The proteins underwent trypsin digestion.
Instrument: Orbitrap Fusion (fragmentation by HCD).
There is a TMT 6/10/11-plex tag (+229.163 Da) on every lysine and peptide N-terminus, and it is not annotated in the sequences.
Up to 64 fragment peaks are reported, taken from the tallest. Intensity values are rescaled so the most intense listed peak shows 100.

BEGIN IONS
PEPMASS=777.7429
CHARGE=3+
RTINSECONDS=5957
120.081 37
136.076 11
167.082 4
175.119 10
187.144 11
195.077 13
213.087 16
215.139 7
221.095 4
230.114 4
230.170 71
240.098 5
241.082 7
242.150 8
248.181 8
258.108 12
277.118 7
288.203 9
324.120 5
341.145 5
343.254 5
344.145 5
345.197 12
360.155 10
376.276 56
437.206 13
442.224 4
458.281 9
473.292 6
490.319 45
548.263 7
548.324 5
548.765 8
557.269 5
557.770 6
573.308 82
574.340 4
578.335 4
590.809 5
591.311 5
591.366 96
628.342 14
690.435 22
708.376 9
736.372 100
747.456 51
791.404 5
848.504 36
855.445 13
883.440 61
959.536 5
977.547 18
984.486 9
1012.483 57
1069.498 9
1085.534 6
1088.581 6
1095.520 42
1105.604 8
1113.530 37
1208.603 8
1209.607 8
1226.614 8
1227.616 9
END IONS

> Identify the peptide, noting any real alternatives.
DLDYFETLQETGVTNK
Match confidence: 99%

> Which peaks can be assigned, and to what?
736.37 [b4]; 591.37 [y3]; 573.31 [b3]; 230.17 [cleaved tag]; 883.44 [b5]; 1012.48 [b6]; 376.28 [y1]; 747.46 [y5]; 490.32 [y2]; 1095.52 [b7-H2O]; 120.08 [imm F]; 1113.53 [b7]; 848.50 [y6]; 690.44 [y4]; 977.55 [y7]; 855.45 [a5]; 345.20 [b1]; 258.11 [int QE]; 136.08 [imm Y]; 187.14 [int TL-CO]; 984.49 [a6]; 708.38 [a4]; 458.28 [b2]; 1227.62 [b8 13C]; 242.15 [int LQ]; 1226.61 [b8]; 1209.61 [b8-H2O 13C]; 1105.60 [y8]; 1208.60 [b8-H2O]; 277.12 [int FE]; 215.14 [int TL]; 1085.53 [a7]; 1088.58 [y8-NH3]; 473.29 [y2-NH3]; 959.54 [y7-H2O]; 240.10 [int QE-H2O]; 574.34 [y3-NH3]; 230.11 [int QE-CO]

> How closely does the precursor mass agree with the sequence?
By calculation the m/z is 777.7422, which means an error of +0.9 ppm.

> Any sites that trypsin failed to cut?
No missed sites.

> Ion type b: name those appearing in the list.
b1, b2, b3, b4, b5, b6, b7 and b8.